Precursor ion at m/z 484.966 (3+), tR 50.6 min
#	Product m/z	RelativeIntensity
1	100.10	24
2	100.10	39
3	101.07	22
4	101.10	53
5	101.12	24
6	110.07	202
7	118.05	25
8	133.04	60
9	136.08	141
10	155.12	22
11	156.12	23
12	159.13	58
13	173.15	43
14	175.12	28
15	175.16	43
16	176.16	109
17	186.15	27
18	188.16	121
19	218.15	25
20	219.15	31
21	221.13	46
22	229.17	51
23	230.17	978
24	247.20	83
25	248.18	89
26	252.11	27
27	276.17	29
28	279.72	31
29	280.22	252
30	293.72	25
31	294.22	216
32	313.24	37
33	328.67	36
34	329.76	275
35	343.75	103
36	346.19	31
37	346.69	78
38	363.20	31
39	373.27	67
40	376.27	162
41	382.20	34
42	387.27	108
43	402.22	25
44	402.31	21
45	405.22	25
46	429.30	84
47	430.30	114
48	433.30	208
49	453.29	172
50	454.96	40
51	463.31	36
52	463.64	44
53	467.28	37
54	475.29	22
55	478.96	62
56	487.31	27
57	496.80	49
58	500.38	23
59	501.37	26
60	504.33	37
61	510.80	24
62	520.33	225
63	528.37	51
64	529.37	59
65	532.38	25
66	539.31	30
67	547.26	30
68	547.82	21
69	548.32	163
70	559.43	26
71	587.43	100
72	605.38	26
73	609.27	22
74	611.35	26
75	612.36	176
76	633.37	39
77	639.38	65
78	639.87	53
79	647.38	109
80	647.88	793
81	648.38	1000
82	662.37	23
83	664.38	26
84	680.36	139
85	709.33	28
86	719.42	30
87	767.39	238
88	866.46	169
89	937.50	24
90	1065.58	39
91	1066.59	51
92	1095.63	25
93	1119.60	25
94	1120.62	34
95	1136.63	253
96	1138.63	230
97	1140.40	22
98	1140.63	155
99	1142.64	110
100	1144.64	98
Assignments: {"Imm-C(cam)": 133.04, "whole tag": 230.17, "b1++": 294.22, "b2++": 343.75, "y1": 376.27, "b3++": 387.27, "y2": 433.30, "b4++": 467.28, "parent-H2O+++": 478.96, "b5++": 510.80, "y3": 520.33, "b6++": 539.31, "a1": 559.43, "b1": 587.43, "y4": 680.36, "y5": 767.39, "y6": 866.46}
Possible identities:
1. [TMT6plex]-K[TMT6plex]VSC[Carbamidomethyl]SGK[TMT6plex] [very strong, 99%]
Modifications: a TMT 6/10/11-plex tag on the N-terminus, a TMT 6/10/11-plex tag on K1, carbamidomethylation on C4 and a TMT 6/10/11-plex tag on K7 | Elemental formula: C54[13C]12H116N13[15N]3O17S | Theoretical neutral mass: 1451.8739 Da | Share of listed intensity explained: 30% | Bonds covered: 6 of 6 | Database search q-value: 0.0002 | From protein: Apoptosis inhibitor of macrophage (CD5L, W8VYQ1) | Species: Canis lupus | Measured neutral mass: 1451.876 Da | Residues whose order the peaks leave open: none

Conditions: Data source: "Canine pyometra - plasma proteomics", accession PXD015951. Source species: Canis lupus familiaris. Experimental condition: material: blood plasma. Proteins were proteolysed with trypsin. For these measurements the instrument was Q Exactive Plus.